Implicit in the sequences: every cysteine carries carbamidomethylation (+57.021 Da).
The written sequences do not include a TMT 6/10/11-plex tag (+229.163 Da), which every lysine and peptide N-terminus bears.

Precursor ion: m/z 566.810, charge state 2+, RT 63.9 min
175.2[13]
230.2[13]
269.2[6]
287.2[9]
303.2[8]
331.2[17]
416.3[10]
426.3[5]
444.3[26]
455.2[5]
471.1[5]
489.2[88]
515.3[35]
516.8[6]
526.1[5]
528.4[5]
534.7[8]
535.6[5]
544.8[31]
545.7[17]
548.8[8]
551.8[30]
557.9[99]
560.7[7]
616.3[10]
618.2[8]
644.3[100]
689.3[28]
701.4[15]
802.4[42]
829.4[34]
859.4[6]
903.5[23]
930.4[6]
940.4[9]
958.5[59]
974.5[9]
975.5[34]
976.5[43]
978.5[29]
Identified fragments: 175.2 is y1, 303.2 is a1, 331.2 is b1, 416.3 is a2, 426.3 is b2-H2O, 444.3 is b2, 471.1 is y4-H2O, 489.2 is y4, 515.3 is b3, 557.9 is precursor-H2O++, 618.2 is y5, 644.3 is b4, 689.3 is y6, 701.4 is b5, 802.4 is y7, 829.4 is b6, 930.4 is a7, 940.4 is b7-H2O, 958.5 is b7
Top hit: TIAEGQER
Confidence: near certain
Theoretical neutral mass: 1131.6087 Da
Matched intensity: 66%
Neutral mass: 1131.605 Da
Order not shown by the fragments: none

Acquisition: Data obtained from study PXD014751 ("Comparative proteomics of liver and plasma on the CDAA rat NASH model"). Sample species: Rattus norvegicus. enzyme=trypsin. Recorded with CID fragmentation (instrument: Orbitrap Fusion Lumos). Fragment m/z values are accurate only to about 0.5.